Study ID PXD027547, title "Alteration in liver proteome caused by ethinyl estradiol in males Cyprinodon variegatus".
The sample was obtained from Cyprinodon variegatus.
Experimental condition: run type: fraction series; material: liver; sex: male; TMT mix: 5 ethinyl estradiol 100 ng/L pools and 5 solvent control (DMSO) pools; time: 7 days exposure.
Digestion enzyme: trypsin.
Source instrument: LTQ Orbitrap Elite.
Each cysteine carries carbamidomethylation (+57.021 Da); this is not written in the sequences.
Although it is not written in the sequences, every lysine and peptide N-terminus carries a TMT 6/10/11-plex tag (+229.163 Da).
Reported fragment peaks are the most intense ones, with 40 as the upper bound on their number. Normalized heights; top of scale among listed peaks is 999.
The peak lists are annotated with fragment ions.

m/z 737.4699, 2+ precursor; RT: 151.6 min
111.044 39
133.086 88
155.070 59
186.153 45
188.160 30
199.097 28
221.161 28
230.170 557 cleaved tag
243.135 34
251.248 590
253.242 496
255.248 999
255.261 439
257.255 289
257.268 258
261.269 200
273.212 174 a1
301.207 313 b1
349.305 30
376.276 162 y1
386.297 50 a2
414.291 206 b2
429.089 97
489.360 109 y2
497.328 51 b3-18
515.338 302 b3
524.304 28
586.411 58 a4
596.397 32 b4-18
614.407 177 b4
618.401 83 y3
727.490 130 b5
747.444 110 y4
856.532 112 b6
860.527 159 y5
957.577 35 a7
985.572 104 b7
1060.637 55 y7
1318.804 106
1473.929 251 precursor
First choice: ALTVLEELK, probability 0.99
Calculated mass: 1472.9220 Da | Precursor mass error: +2.2 ppm | Share of listed intensity explained: 45% | Bonds covered: 8 of 8 | Taxon: Cyprinodon variegatus | Precursor neutral mass: 1472.925 Da